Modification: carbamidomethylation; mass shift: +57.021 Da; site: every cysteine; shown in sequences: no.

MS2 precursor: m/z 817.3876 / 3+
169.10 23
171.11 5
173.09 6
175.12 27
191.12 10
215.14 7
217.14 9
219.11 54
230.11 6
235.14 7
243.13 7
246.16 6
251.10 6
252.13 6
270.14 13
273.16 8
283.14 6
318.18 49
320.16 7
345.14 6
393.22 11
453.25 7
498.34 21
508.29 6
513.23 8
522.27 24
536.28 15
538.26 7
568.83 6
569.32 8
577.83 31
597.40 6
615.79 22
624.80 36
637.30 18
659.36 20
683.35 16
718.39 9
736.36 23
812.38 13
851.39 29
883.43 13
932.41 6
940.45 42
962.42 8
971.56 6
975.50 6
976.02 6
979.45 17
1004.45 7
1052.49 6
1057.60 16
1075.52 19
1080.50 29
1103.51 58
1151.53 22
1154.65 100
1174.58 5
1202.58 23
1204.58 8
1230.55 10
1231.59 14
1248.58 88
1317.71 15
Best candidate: VAEVHFEAGYVPATQDVDEFAR [0.99]
Modified residues: none; Precursor error: -5.7 ppm; Intensity explained: 62%; Bonds covered: 17 of 21; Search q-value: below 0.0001; Protein: 2-polyprenylphenol 6-hydroxylase (ubiB, Q5LWU1); Protein's organism: Ruegeria pomeroyi; Observed mass: 2449.141 Da; Order not shown by the fragments: V1-A2, E3-H5, E7-A8
Matched peaks:
- y11, 1248.58
- b10, 1103.51
- internal-FA, 219.11
- b9, 940.45
- y11^2, 624.80
- y7, 851.39
- y9, 1080.50
- y1, 175.12
- y4, 522.27
- b11, 1202.58
- y6, 736.36
- internal-PA, 169.10
- y10, 1151.53
- y11-H2O^2, 615.79
- a10, 1075.52
- y5, 637.30
- y8, 979.45
- b6, 683.35
- b5, 536.28
- b8, 883.43
- internal-PAT, 270.14
- y3, 393.22
- internal-FA-CO, 191.12
- internal-PATQD, 513.23
- y8-NH3, 962.42
- internal-GYV, 320.16
- internal-TQD, 345.14
- internal-TQ, 230.11
- a5, 508.29
- internal-AT, 173.09
- internal-PAT-H2O, 252.13
- y2, 246.16
- a11, 1174.58
- b2, 171.11

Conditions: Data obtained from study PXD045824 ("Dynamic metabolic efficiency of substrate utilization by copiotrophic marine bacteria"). Species in the dataset: Alteromonas macleodii and Ruegeria pomeroyi DSS-3. Protease: trypsin. The instrument used was Orbitrap Fusion.